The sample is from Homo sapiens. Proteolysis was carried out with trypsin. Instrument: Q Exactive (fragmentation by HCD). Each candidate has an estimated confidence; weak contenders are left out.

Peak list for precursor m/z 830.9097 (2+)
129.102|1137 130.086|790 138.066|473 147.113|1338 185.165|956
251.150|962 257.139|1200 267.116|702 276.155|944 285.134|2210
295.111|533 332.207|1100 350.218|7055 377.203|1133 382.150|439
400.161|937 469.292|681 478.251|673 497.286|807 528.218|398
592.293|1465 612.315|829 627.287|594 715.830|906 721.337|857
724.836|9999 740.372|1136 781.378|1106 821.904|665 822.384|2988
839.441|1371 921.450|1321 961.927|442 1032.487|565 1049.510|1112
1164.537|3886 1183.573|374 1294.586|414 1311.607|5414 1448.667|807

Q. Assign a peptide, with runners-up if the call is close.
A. VLHFDQVTENTTEK, 99%

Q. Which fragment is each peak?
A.
129.102 y1-H2O
130.086 y1-NH3
147.113 y1
185.165 a2
251.150 int LH
257.139 int HF-CO
276.155 y2
285.134 int HF
332.207 b3-H2O
350.218 b3
377.203 y3
400.161 int HFD
469.292 a4
478.251 y4
497.286 b4
528.218 int HFDQ
592.293 y5
612.315 b5
715.830 y12-H2O++
721.337 y6
724.836 y12++
740.372 b6
781.378 y13++
821.904 precursor-H2O++
822.384 y7
839.441 b7
921.450 y8
1032.487 y9-NH3
1049.510 y9
1164.537 y10
1183.573 b10
1294.586 y11-NH3
1311.607 y11
1448.667 y12

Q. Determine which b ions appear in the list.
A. b3, b4, b5, b6, b7 and b10.